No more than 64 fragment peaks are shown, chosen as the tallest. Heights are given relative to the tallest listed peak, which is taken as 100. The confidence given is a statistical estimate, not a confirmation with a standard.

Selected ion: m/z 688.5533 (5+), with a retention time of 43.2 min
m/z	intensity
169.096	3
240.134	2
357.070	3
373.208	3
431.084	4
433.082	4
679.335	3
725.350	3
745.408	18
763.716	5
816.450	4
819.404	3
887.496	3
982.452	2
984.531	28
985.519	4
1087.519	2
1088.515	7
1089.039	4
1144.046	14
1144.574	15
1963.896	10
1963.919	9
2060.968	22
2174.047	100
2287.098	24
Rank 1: SSSEDKSEEPPHARPTDLPLIPAPAAPSTEAIK (high, 90%)
PTMs: none | Calculated monoisotopic mass: 3437.7314 Da | Error: -0.4 ppm | Backbone bonds with an ion: 8 of 32 | Precursor neutral mass: 3437.730 Da
Annotation:
169.096	3	int(PA)
240.134	2	int(APA)
357.070	3	unassigned
373.208	3	y7(2+)
431.084	4	unassigned
433.082	4	unassigned
679.335	3	unassigned
725.350	3	b20(3+)
745.408	18	y7
763.716	5	unassigned
816.450	4	y8
819.404	3	unassigned
887.496	3	y9
982.452	2	b18(2+)
984.531	28	y10
985.519	4	unassigned
1087.519	2	b20(2+)
1088.515	7	unassigned
1089.039	4	unassigned
1144.046	14	b21(2+)
1144.574	15	unassigned
1963.896	10	b18
1963.919	9	unassigned
2060.968	22	b19
2174.047	100	b20
2287.098	24	b21

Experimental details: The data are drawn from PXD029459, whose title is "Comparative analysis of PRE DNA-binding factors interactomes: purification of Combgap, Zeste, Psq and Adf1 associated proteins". organism=Drosophila melanogaster. Affinity purification coupled to mass spectrometry was used to identify proteins associated with four Polycomb Response Element DNA-binding factors (Combgap, Psq, Zeste and Adf1) in Drosophila. Nuclear extracts from S2 cells were immunoprecipitated with polyclonal antibodies against each factor or with non-immune rabbit IgG as a control, each in triplicate. Experimental condition: strain: S2 cells; material: nuclear extract; extract: immunoprecipitation eluate. The proteins underwent trypsin digestion. Acquisition was done on Orbitrap Fusion Lumos.